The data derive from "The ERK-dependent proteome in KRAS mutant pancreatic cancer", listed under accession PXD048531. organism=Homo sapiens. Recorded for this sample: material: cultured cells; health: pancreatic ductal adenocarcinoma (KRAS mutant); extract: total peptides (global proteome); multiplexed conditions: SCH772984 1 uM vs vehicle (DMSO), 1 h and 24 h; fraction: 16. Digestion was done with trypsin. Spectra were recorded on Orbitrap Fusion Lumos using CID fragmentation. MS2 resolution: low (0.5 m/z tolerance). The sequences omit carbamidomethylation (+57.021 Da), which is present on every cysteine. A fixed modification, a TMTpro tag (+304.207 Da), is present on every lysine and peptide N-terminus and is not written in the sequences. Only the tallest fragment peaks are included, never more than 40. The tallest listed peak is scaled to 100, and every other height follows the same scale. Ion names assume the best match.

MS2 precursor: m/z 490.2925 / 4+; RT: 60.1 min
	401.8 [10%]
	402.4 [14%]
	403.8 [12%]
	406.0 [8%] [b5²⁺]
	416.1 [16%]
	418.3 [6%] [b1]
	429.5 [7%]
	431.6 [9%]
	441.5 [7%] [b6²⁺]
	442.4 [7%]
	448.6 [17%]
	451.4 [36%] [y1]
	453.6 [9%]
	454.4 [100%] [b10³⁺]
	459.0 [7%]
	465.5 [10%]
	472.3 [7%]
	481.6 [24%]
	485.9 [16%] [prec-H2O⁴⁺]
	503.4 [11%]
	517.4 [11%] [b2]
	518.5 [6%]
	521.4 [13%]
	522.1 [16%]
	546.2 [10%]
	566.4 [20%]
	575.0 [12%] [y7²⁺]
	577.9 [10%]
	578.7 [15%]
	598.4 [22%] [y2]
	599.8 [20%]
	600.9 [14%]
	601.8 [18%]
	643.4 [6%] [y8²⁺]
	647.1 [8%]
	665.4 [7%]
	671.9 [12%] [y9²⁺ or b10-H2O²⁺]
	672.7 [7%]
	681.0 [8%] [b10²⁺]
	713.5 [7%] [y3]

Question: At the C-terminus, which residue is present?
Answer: Lysine (K).

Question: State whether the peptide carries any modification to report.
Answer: No.

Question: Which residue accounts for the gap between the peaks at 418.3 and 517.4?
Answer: Peak-to-peak difference 99.1; matches valine (V), residue mass 99.1.

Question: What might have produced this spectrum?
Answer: IVVGHAIHNDFK (prob. 0.99)

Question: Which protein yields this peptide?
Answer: Interferon-stimulated 20 kDa exonuclease-like 2 (ISG20L2, Q9H9L3), residues 258 to 269.

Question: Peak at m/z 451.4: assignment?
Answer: m/z 451.4 is due to y1, that is, the last residue (K), charge 1+.

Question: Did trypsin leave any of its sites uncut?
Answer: None.

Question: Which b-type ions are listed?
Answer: b1, b2, b5, b6 and b10.